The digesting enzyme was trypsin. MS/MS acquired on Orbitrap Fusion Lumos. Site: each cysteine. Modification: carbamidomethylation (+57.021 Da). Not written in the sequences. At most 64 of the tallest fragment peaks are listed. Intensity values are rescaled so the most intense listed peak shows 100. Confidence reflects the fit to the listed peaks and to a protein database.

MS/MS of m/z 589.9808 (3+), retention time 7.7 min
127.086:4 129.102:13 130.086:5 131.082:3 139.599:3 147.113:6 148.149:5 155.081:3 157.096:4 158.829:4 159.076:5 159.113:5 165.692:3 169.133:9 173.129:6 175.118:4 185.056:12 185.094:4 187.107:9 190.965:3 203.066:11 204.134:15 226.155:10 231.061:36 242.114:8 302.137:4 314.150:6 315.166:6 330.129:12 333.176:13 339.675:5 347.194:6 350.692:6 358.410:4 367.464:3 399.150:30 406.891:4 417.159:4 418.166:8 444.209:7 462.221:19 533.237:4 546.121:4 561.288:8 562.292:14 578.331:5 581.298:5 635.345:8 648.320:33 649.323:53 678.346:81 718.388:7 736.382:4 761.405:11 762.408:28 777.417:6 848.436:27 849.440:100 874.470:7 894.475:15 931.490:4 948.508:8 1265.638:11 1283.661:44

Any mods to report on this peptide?
No modification to report.

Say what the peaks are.
147.11: y1+
347.19: y3+
581.30: y5+
678.35: y6+
339.68: y6++
777.42: y7+
874.47: y8+
931.49: y9+
1283.66: y13+
159.08: b2+
894.48: b10+
129.10: y1-H2O+
130.09: y1-NH3+
1265.64: y13-H2O+
242.11: b3-H2O+
718.39: b8-H2O+
131.08: a2+
578.33: internal PKPPGT

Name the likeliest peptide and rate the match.
ASTPKPPGTGPVPSFAEK, 0.99
Probably mixed in: DDVSISVEEGK (2+), giving y2+ 204.13, b2+ 231.06, b3+ 330.13, y3+ 333.18, y4+ 462.22, y5+ 561.29, y6+ 648.32, y7+ 761.41, y8+ 848.44